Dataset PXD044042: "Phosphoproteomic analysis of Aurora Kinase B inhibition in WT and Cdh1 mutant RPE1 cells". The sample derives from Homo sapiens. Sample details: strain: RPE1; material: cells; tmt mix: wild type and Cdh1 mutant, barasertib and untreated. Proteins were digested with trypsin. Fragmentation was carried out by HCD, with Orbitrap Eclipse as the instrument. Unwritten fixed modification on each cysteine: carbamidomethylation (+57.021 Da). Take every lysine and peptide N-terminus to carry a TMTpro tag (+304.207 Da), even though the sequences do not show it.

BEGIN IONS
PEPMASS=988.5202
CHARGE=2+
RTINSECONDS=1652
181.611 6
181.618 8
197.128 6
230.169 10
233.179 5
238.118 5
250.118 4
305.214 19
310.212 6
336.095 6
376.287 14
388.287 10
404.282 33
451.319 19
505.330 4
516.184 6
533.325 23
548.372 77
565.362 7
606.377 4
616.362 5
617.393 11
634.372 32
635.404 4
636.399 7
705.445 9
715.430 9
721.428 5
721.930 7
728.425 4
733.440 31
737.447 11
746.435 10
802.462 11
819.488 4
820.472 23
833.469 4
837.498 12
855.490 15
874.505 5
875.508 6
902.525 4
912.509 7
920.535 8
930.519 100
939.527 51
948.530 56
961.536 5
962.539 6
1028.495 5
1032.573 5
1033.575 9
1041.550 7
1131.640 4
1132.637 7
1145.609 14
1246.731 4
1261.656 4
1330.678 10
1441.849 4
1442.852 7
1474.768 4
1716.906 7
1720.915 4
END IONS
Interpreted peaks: 305.214 intact tag, 376.287 a1, 404.282 b1, 451.319 y1, 505.330 a2, 533.325 b2, 548.372 y2, 606.377 a3, 616.362 b3-H2O, 617.393 y3-H3PO4, 634.372 b3, 705.445 a4, 715.430 b4-H2O, 733.440 b4, 746.435 y4-H3PO4, 802.462 b5-H2O, 820.472 b5, 833.469 y5-H3PO4, 920.535 a6, 930.519 b6-H2O, 939.527 prec-H3PO4^2+, 948.530 b6, 1028.495 y6, 1145.609 y8-H3PO4, 1261.656 b9, 1330.678 b10-H3PO4, 1474.768 y11-H3PO4
Possible sequences:
  VETVSQPSES(ph)PK [0.90]
  VETVSQPS(ph)ESPK [0.05]
Localization is not certain.
Molecular formula: C70[13C]14H141N16[15N]4O31P
Error: +5.0 ppm
Bond coverage: 9 of 11
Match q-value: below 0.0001
Taxon: Homo sapiens
Observed mass: 1975.026 Da
Residues the ladder does not order: P7-E9